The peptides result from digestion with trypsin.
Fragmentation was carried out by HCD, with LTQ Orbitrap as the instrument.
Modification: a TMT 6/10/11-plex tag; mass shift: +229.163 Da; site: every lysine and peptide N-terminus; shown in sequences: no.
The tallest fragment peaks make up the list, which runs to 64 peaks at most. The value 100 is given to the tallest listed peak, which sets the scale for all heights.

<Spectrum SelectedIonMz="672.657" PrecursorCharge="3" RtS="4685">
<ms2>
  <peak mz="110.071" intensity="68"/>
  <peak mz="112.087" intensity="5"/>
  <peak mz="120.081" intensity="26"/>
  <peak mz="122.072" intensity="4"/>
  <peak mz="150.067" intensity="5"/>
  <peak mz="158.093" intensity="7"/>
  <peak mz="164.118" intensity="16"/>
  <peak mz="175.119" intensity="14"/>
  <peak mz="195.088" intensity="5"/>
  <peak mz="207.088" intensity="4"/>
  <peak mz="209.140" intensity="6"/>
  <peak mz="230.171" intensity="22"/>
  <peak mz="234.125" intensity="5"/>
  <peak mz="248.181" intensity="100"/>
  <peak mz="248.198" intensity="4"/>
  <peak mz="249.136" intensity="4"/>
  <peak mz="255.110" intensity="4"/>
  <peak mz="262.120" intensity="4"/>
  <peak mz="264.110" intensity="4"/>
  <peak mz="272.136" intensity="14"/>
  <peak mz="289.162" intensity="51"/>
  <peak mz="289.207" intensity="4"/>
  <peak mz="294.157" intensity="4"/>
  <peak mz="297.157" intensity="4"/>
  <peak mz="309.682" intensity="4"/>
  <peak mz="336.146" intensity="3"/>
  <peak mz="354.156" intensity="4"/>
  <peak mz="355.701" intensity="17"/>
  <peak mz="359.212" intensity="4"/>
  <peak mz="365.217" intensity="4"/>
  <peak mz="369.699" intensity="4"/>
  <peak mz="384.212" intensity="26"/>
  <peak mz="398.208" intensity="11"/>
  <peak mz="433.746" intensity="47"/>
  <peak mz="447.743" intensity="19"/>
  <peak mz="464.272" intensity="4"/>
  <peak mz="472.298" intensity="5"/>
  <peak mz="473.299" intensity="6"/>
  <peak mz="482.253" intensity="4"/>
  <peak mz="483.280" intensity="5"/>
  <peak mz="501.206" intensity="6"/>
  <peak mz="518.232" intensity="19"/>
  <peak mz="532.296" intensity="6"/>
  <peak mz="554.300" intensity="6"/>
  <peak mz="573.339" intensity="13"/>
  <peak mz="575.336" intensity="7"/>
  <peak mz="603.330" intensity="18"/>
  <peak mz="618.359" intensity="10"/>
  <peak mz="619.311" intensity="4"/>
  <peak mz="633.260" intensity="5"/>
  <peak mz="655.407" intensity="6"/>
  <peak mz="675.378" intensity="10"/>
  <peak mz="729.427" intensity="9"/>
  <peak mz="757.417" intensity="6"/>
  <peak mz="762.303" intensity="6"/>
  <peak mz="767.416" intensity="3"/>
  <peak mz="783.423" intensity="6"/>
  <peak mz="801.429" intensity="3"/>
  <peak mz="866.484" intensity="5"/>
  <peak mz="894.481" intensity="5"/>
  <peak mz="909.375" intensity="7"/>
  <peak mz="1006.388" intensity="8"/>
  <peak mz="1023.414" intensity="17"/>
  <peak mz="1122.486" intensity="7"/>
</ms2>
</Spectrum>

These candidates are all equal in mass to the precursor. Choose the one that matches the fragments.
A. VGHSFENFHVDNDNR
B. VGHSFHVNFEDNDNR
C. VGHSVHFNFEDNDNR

Best fit: B
For the b and y ions, the match counts are 5 for A, 12 for B and 8 for C.

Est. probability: 99%
What each peak is: 110.071 [imm. H], 289.162 [y2+], 120.081 [imm. F], 230.171 [tag ion], 447.743 [b6++], 518.232 [y4+], 1023.414 [y8+], 175.119 [y1+], 272.136 [y2-NH3+], 729.427 [a5+], 1006.388 [y8-NH3+], 909.375 [y7+], 1122.486 [y9+], 158.093 [y1-NH3+], 757.417 [b5+], 762.303 [y6+], 554.300 [b8++], 501.206 [y4-NH3+], 112.087 [imm. R-NH3], 633.260 [y5+], 894.481 [b6+], 866.484 [a6+]